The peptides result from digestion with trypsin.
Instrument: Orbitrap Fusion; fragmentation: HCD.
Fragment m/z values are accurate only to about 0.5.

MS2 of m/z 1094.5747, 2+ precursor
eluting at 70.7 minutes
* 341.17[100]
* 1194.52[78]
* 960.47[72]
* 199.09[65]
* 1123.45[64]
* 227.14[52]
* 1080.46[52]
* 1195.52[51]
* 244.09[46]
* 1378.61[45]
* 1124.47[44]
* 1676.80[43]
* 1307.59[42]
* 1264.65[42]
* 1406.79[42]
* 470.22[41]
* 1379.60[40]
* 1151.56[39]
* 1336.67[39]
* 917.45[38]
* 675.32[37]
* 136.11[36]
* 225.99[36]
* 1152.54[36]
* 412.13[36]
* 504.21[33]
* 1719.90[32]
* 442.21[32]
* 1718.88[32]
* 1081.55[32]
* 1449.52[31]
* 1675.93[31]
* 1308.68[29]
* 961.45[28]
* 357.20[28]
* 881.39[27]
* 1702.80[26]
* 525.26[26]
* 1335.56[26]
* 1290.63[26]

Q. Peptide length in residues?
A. 21 residues long.

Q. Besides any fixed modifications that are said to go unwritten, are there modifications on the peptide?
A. Yes. Present: carbamylation on K16.

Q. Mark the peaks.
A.
504.21 → y5
675.32 → y6
960.47 → y9
1123.45 → y10
1194.52 → y11
1307.59 → y12
1378.61 → y13
1449.52 → y14
1718.88 → y17
227.14 → b2
341.17 → b3
470.22 → b4
881.39 → b9
1290.63 → y12-NH3
199.09 → a2
442.21 → a4
136.11 → immonium Y
961.45 → y9 M+1
1124.47 → y10 M+1
1195.52 → y11 M+1
1308.68 → y12 M+1
1379.60 → y13 M+1
1719.90 → y17 M+1

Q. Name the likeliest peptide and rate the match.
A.
1) IINEPTAAALAYGLDK(carb)GTGNR: 85%
2) anything else: 15%